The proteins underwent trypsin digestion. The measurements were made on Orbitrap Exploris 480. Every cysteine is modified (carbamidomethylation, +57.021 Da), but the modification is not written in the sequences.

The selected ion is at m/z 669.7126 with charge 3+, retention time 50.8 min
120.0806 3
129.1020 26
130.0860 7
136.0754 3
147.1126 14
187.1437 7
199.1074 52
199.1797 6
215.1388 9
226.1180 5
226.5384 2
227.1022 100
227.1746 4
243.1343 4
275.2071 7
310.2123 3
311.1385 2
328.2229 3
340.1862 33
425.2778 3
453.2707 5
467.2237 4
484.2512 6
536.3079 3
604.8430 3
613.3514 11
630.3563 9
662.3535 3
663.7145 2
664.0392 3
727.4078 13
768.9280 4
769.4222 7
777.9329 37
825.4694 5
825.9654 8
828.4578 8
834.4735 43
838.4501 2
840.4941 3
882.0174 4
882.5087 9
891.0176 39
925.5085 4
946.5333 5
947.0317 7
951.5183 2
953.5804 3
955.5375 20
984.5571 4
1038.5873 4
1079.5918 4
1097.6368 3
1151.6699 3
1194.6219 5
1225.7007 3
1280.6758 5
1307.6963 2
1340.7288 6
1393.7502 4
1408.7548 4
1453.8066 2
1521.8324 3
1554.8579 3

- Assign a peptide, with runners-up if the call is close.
  1) PEILTIDQLRPTPGSNKK (very high)

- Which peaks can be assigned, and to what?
  129.1020 [y1-18], 130.0860 [y1-17], 147.1126 [y1], 187.1437 [internal LT-28], 199.1074 [a2], 199.1797 [internal IL-28], 215.1388 [internal LT], 227.1022 [b2], 227.1746 [internal IL], 243.1343 [internal EI], 275.2071 [y2], 310.2123 [internal ILT-18], 328.2229 [internal ILT], 340.1862 [b3], 425.2778 [a4], 453.2707 [b4], 484.2512 [internal PGSNK], 536.3079 [b5-18], 604.8430 [y11-17(2+)], 613.3514 [y11(2+)], 630.3563 [y6], 662.3535 [y12-17(2+)], 663.7145 [precursor-18(3+)], 664.0392 [precursor-17(3+)], 727.4078 [y13(2+)], 768.9280 [y14-18(2+)], 769.4222 [y14-17(2+)], 777.9329 [y14(2+)], 825.4694 [y15-18(2+)], 825.9654 [y15-17(2+)], 828.4578 [y8], 834.4735 [y15(2+)], 882.0174 [y16-18(2+)], 882.5087 [y16-17(2+)], 891.0176 [y16(2+)], 946.5333 [y17-18(2+)], 947.0317 [y17-17(2+)], 955.5375 [y17(2+)], 984.5571 [y9], 1097.6368 [y10], 1225.7007 [y11], 1340.7288 [y12], 1453.8066 [y13], 1554.8579 [y14]

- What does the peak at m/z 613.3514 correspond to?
  Peak m/z 613.3514 -> y11(2+): the last 11 residues (QLRPTPGSNKK), charge 2+.

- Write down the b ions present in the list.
  b2, b3 and b4.

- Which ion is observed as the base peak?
  Peak m/z 227.1022 -> b2: the first 2 residues (PE), charge 1+.